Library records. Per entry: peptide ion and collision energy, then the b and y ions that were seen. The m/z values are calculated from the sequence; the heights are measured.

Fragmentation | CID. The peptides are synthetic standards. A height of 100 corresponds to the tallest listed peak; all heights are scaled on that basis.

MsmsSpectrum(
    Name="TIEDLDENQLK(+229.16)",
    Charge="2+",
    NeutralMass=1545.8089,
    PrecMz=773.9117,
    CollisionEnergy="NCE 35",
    MZ=[344.182,376.276,430.756,459.209,488.269,489.360,544.811,572.293,602.325,617.418,666.846,687.320,723.388,731.461,816.362,860.504,930.405,975.531,1058.464,1088.615,1171.548,1203.642,1332.684],
    rel_int=[8,100,4,8,12,68,16,8,8,28,68,68,12,52,12,32,12,44,28,12,36,12,8],
    annotation=["b3","y1","y5 2+","b4","y6 2+","y2","y7 2+","b5","y8 2+","y3","y9 2+","b6","y10 2+","y4","b7","y5","b8","y6","b9","y7","b10","y8","y9"]
)

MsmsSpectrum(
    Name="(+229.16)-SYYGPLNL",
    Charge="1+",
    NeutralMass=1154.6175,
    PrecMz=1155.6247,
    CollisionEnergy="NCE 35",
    MZ=[456.282,480.266,513.303,643.329,676.366,700.350,797.403,839.430,910.487,1024.530],
    rel_int=[6,67,6,100,6,77,18,4,37,38],
    annotation=["y4","b2","y5","b3","y6","b4","b5","y7","b6","b7"]
)

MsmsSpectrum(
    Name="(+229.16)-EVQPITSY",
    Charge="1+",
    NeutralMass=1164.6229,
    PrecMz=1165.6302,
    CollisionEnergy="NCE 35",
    MZ=[359.213,458.281,580.298,586.340,683.393,796.477,897.524,984.556],
    rel_int=[4,8,6,100,12,38,25,20],
    annotation=["b1","b2","y5","b3","b4","b5","b6","b7"]
)

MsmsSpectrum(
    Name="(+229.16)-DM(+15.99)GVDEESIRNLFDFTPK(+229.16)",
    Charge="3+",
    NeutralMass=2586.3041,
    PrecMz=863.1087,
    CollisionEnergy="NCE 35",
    MZ=[345.197,376.276,473.328,492.233,574.376,648.322,683.888,689.330,721.445,740.430,746.351,763.349,783.946,802.893,836.472,848.467,876.427,892.392,912.988,933.941,970.502,983.540,1007.475,1021.435,1048.547,1057.999,1096.624,1106.525,1108.467,1122.064,1210.667,1221.551],
    rel_int=[10,6,49,1,6,3,3,6,100,5,4,32,20,2,58,40,9,9,80,82,5,7,9,12,13,13,3,1,4,24,5,2],
    annotation=["b1","y1","y2","b2","y3","b4","y9 2+","b10 2+","y4","y10 2+","b11 2+","b5","y11 2+","b12 2+","y5","y12 2+","b13 2+","b6","y13 2+","b14 2+","y14 2+","y6","b15 2+","b7","y16 2+","b16 2+","y7","b17 2+","b8","y17 2+","y8","b9"]
)

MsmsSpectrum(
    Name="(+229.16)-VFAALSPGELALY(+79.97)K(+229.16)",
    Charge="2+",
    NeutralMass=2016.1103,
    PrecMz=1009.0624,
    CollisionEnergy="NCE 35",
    MZ=[329.239,376.276,476.307,547.344,600.317,618.381,619.305,731.465,732.389,771.413,803.427,818.497,844.947,915.550,916.511,972.572,1045.553,1101.614,1102.575,1199.627,1214.698,1285.735,1286.660,1398.819,1399.744,1470.781,1541.818,1641.849,1688.886],
    rel_int=[9,8,16,29,1,53,25,63,31,1,21,88,1,8,21,7,3,27,54,100,10,11,30,8,22,14,7,3,9],
    annotation=["b1","y1","b2","b3","y8 2+","b4","y2","b5","y3","y12 2+","y4","b6","y13 2+","b7","y5","b8","y6","b9","y7","y8","b10","b11","y9","b12","y10","y11","y12","b13","y13"]
)

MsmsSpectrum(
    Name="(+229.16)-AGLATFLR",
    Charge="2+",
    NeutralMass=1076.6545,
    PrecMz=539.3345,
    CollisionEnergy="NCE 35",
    MZ=[175.119,288.203,301.207,304.182,358.229,435.271,471.313,542.350,607.356,643.398,720.440,777.462,790.466,903.550],
    rel_int=[35,5,21,3,18,7,40,32,27,77,9,51,100,56],
    annotation=["y1","y2","b1","y5 2+","b2","y3","b3","b4","y5","b5","y6","y7","b6","b7"]
)

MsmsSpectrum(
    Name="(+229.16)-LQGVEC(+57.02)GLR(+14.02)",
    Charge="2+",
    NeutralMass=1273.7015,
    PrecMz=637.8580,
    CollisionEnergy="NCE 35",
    MZ=[189.135,302.219,343.254,359.240,471.313,519.271,528.334,627.403,648.313,747.382,756.445,804.403,916.476,932.462,973.497,1086.582],
    rel_int=[12,8,64,9,55,84,30,45,17,12,100,77,41,78,68,75],
    annotation=["y1","y2","b1","y3","b2","y4","b3","b4","y5","y6","b5","y7","b6","y8","b7","b8"]
)

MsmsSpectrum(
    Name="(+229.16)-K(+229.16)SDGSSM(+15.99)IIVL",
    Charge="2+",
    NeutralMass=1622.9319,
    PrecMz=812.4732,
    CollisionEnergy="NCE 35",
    MZ=[584.308,587.428,640.850,697.392,746.926,789.487,1280.692],
    rel_int=[14,1,41,94,100,10,2],
    annotation=["b7 2+","b1","b8 2+","b9 2+","b10 2+","b3","b8"]
)

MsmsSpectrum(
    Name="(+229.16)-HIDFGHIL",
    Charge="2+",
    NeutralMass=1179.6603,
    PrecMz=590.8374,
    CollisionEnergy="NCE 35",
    MZ=[367.229,382.245,439.266,468.748,480.313,525.290,595.340,742.409,799.430,936.489],
    rel_int=[2,3,1,100,2,55,8,3,8,6],
    annotation=["b1","y3","y4","b6 2+","b2","b7 2+","b3","b4","b5","b6"]
)

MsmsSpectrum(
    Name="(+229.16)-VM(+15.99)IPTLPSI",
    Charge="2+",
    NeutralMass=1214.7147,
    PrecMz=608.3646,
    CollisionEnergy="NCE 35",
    MZ=[219.134,316.187,429.271,589.358,627.371,787.459,900.543],
    rel_int=[2,58,2,8,7,3,100],
    annotation=["y2","y3","y4","b3","y6","b5","b6"]
)

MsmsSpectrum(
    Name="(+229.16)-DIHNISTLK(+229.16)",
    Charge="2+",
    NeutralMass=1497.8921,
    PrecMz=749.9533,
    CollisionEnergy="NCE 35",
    MZ=[345.197,355.195,376.276,411.737,458.281,489.360,521.316,577.858,590.407,595.340,677.440,709.383,790.524,822.467,904.567,909.499,1010.547,1041.625,1123.631,1154.709],
    rel_int=[67,2,41,2,43,22,7,9,24,37,100,59,45,52,63,11,6,65,16,34],
    annotation=["b1","b4 2+","y1","b5 2+","b2","y2","y7 2+","y8 2+","y3","b3","y4","b4","y5","b5","y6","b6","b7","y7","b8","y8"]
)

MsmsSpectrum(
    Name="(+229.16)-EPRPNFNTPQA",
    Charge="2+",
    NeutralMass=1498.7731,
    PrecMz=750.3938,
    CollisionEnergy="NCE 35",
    MZ=[315.166,359.213,412.235,416.214,456.266,485.769,522.765,530.257,542.790,571.291,593.314,612.367,641.841,677.325,705.870,709.419,823.462,888.421,970.531,1044.522,1084.574,1141.575,1185.621],
    rel_int=[24,41,2,4,3,2,1,2,10,16,26,11,8,5,100,6,5,6,4,1,12,86,33],
    annotation=["y3","b1","b5 2+","y4","b2","b6 2+","y9 2+","y5","b7 2+","y10 2+","b8 2+","b3","b9 2+","y6","b10 2+","b4","b5","y8","b6","y9","b7","y10","b8"]
)

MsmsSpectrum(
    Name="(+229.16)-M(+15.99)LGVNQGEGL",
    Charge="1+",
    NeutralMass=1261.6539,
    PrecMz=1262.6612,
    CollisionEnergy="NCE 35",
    MZ=[377.206,490.290,547.311,617.289,646.380,716.357,760.422,773.379,886.463,888.481,945.503,1074.545,1131.567],
    rel_int=[4,11,7,2,24,5,23,4,19,41,14,100,81],
    annotation=["b1","b2","b3","y6","b4","y7","b5","y8","y9","b6","b7","b8","b9"]
)

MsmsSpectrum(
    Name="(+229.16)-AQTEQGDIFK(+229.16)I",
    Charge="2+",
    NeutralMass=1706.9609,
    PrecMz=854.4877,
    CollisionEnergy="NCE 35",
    MZ=[301.207,429.266,489.360,530.314,636.428,659.356,704.388,749.512,787.415,788.940,844.436,864.539,921.561,959.463,1049.619,1072.547,1178.662,1219.616,1279.710,1407.768],
    rel_int=[5,7,11,4,9,8,2,40,7,100,2,6,8,26,5,5,3,7,7,2],
    annotation=["b1","b2","y2","b3","y3","b4","y10 2+","y4","b5","b10 2+","b6","y5","y6","b7","y7","b8","y8","b9","y9","y10"]
)